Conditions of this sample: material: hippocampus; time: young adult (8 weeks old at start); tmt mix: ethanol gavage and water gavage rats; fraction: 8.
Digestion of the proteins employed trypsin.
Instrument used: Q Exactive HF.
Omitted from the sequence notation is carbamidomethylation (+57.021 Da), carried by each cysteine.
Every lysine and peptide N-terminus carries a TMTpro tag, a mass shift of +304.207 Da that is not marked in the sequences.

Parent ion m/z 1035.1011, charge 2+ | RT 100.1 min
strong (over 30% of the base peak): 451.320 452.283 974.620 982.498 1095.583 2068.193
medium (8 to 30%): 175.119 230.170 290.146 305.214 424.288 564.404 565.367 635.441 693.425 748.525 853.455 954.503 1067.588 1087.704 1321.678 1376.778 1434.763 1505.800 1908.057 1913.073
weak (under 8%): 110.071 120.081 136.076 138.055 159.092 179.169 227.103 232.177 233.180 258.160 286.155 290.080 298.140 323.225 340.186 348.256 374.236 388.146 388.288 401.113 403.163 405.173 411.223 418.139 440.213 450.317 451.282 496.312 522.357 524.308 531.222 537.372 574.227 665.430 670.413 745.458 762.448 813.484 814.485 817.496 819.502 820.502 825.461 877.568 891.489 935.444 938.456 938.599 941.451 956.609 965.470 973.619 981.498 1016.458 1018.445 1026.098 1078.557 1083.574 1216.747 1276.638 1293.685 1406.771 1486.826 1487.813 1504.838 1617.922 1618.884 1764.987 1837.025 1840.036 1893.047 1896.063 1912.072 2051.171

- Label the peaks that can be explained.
  y1+ +K at 451.32 | y2+ +I at 564.40 | y3+ +A at 635.44 | y4+ +L at 748.53 | y5+ +E at 877.57 | y6+ +P at 974.62 | y7+ +I at 1087.70 | y8+ +E at 1216.75 | y9+ +C at 1376.78 | y10+ +Q at 1504.84 | y11+ +I at 1617.92 | b1+ +F at 452.28 | b2+ +I at 565.37 | b3+ +Q at 693.43 | b4+ +C at 853.46 | b5+ +E at 982.50 | b6+ +I at 1095.58 | b8+ +PE at 1321.68 | b9+ +L at 1434.76 | b10+ +A at 1505.80 | b11+ +I at 1618.88 | y6-H2O+ at 956.61 | y10-H2O+ at 1486.83 | b5-NH3+ at 965.47 | b6-NH3+ at 1078.56 | a1+ at 424.29 | a2+ at 537.37 | a3+ at 665.43 | a4+ at 825.46 | a5+ at 954.50 | a6+ at 1067.59 | a8+ at 1293.69 | a9+ at 1406.77 | precursor-H2O++ at 1026.10 | int. PE at 227.10 | int. CE at 290.08 | int. EIP at 340.19 | int. CEI at 403.16 | int. PELA at 411.22 | int. QCE at 418.14 | int. PELAI at 524.31 | int. IQCE at 531.22 | F immonium at 120.08 | whole tag at 305.21

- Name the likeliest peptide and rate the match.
  FIQCEIPELAIK
Confidence: near certain, 99%
Runners-up: -

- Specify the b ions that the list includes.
  b1, b2, b3, b4, b5, b6, b8, b9, b10 and b11.

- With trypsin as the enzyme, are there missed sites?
  No.